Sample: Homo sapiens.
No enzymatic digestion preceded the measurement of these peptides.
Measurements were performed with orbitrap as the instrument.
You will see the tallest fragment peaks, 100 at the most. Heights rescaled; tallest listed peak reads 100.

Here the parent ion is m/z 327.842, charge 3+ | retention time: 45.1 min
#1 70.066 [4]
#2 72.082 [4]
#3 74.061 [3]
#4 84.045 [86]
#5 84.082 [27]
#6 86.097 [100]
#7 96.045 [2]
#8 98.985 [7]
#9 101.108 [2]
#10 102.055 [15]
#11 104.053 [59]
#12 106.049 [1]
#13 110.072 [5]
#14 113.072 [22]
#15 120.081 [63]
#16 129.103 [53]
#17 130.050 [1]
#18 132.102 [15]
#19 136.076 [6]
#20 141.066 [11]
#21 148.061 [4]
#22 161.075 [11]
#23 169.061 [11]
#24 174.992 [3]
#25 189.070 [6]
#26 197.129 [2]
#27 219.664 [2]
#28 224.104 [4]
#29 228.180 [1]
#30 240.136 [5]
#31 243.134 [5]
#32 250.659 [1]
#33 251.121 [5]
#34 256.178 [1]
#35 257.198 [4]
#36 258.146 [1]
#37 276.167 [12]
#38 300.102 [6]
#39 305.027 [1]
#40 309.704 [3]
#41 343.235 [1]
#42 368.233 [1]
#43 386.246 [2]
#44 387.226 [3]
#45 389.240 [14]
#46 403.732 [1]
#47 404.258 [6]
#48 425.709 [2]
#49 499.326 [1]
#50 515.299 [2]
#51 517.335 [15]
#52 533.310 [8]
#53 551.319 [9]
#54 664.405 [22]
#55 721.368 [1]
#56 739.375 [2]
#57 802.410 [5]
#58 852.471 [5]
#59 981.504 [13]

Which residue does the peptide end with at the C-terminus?
Leucine or isoleucine, symbol L/I.

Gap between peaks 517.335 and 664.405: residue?
The peaks are 147.070 apart, matching phenylalanine (F) with residue mass 147.068.

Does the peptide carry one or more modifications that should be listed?
Modifications to report: none.

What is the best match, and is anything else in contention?
EGMFKKEL (firm, 99%)

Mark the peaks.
[(86.097, "imm L/I"), (84.045, "imm E-H2O"), (120.081, "imm F"), (104.053, "imm M"), (84.082, "imm K-NH3"), (664.405, "y5"), (517.335, "y4"), (132.102, "y1"), (102.055, "a1"), (389.240, "y3"), (981.504, "precursor"), (161.075, "internal-GM-CO"), (169.061, "b2-H2O"), (533.310, "internal-FKKE"), (189.070, "internal-GM"), (300.102, "b3-H2O"), (852.471, "y7"), (243.134, "y2-H2O"), (240.136, "internal-KE-H2O"), (257.198, "internal-KK"), (101.108, "imm K"), (425.709, "b7^2+"), (721.368, "b6"), (250.659, "y4-NH3^2+"), (499.326, "y4-H2O"), (258.146, "internal-KE")]

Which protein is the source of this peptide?
ER membrane protein complex subunit 3 (EMC3, Q9P0I2), residues 249 to 256.

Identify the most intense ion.
The peak at m/z 86.097 is assigned to imm L/I, which represents the immonium ion of leucine or isoleucine.

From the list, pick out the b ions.
b6 and b7.